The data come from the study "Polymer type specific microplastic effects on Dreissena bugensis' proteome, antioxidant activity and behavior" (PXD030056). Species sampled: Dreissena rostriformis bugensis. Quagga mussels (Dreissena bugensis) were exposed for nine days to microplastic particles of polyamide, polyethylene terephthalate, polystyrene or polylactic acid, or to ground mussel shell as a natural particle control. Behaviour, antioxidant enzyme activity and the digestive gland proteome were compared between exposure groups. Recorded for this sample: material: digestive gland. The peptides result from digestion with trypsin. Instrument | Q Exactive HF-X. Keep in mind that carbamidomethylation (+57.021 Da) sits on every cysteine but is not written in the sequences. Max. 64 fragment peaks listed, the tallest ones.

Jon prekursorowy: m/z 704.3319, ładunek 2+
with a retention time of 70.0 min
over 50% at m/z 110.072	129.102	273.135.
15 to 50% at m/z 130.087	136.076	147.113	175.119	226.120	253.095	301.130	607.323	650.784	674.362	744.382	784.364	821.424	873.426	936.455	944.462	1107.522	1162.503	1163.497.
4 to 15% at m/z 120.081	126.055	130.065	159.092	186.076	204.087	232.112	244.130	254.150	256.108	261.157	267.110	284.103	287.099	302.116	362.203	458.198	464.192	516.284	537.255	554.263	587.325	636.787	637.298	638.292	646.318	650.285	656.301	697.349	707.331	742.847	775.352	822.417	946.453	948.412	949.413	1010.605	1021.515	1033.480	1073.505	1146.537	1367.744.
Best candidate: NWYAEHTSMLR
ID confidence: fairly high, 90%
PTMs: none
Molecular formula: C62H90N18O18S
Monoisotopic mass: 1406.6401 Da
Backbone bonds with an ion: 6 of 10
From protein: FERM domain-containing protein (DPMN_055454, A0A9D4CQT9)
Residues: 174-184
Observed mass: 1406.649 Da
Peaks accounted for: 110.072 -> immonium H | 273.135 -> a2 | 136.076 -> immonium Y | 1107.522 -> y9 | 944.462 -> y8 | 301.130 -> b2 | 175.119 -> y1 | 744.382 -> y6 | 873.426 -> y7 | 607.323 -> y5 | 464.192 -> b3 | 159.092 -> immonium W | 554.263 -> y9^2 | 284.103 -> b2-NH3 | 267.110 -> int EH
Probable co-eluting peptide: EGRDPTYEVDHLATYTNK [z=3] - 147.113 -> y1 | 261.157 -> y2 | 362.203 -> y3 | 458.198 -> b4 | 656.301 -> b6 | 697.349 -> y6 | 948.412 -> b8 | 1162.503 -> b10